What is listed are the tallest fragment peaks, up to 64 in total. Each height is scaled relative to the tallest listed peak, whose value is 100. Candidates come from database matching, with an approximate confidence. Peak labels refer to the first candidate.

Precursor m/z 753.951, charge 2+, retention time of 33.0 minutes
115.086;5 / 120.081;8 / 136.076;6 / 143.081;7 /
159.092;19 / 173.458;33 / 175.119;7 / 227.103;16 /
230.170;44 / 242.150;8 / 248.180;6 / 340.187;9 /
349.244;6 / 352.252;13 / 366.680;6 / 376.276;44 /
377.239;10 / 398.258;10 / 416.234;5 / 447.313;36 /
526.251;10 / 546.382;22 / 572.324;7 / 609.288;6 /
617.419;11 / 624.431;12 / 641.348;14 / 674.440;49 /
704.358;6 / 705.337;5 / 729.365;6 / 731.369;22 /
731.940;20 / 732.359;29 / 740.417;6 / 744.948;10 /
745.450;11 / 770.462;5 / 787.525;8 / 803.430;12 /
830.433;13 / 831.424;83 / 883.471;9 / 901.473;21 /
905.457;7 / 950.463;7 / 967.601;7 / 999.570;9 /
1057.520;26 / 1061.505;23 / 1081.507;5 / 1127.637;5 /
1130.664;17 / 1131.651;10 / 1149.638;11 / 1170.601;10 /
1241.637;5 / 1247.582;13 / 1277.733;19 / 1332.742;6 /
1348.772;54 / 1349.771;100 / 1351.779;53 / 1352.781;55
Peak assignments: y1 (376.276), y6 (967.601), y7 (1130.664), b1 (377.239), b3 (641.348), b5 (905.457), a1 (349.244), precursor-H2O^2+ (744.948), imm(F) (120.081), imm(Y) (136.076), cleaved tag (230.170), precursor-H2O^2+ M+1 (745.450)
Putative peptide: (+229.16)-FYTIEILK(+229.16) plus a sodium ion in place of a proton (+21.982 Da), site not determined, 0.40
Observed mass: 1505.887 Da

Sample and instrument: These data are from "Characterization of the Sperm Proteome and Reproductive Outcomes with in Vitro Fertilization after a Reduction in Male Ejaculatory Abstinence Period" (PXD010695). Sample from Homo sapiens. For digestion, trypsin was used. The instrument in this experiment was Orbitrap Fusion; ions were fragmented by HCD.